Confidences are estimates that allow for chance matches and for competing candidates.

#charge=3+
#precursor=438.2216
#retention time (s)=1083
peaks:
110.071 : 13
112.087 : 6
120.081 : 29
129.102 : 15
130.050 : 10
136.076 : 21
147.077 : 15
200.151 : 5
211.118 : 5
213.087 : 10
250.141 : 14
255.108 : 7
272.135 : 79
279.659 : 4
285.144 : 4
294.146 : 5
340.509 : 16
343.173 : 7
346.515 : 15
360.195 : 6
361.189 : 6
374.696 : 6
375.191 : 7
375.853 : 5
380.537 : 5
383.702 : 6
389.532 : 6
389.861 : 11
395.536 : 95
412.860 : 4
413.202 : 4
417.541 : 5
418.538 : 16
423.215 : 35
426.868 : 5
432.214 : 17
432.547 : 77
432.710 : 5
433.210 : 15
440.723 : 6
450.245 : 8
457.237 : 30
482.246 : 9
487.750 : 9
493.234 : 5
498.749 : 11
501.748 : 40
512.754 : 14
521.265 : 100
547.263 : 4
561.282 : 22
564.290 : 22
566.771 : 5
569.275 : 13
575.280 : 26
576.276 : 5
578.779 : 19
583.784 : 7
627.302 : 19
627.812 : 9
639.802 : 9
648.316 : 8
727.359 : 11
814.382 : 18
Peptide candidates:
1. RDARSYNRFQ (very high, 99%)
Formula: C55H85N21O17; Calculated mass: 1311.6432 Da; Precursor mass error: -0.2 ppm; Backbone bonds with an ion: 9 of 9; Protein match: Proteasome subunit beta type-4 (PSMB4, P28070); Location: 224-233; Organism: Homo sapiens; Measured neutral mass: 1311.643 Da; Order taken from the database: none
Fragment annotation: y8 2+ at 521.265, b2 at 272.135, prec-NH3 3+ at 432.547, b8-NH3 2+ at 501.748, F immonium at 120.081, b9-NH3 2+ at 575.280, y4 at 564.290, Y immonium at 136.076, y9 2+ at 578.779, y6 at 814.382, b7 2+ at 432.214, y1 at 147.077, b4 2+ at 250.141, y8-NH3 2+ at 512.754, b5-NH3 at 569.275, y5 at 727.359, y1-NH3 at 130.050, b4-NH3 at 482.246, y3 at 450.245, b6 2+ at 375.191, b3 at 343.173, b2-NH3 at 255.108, R-NH3 immonium at 112.087, y2 at 294.146, y4-NH3 at 547.263, b5-NH3 2+ at 285.144

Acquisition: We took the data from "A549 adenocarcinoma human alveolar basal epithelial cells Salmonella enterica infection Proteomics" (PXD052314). The study's record names Escherichia coli and Homo sapiens. The sample: strain: A549; material: cells. Prep note: protease digestion skipped. Mass spectrometer: Orbitrap Exploris 480. Fragmentation method: HCD.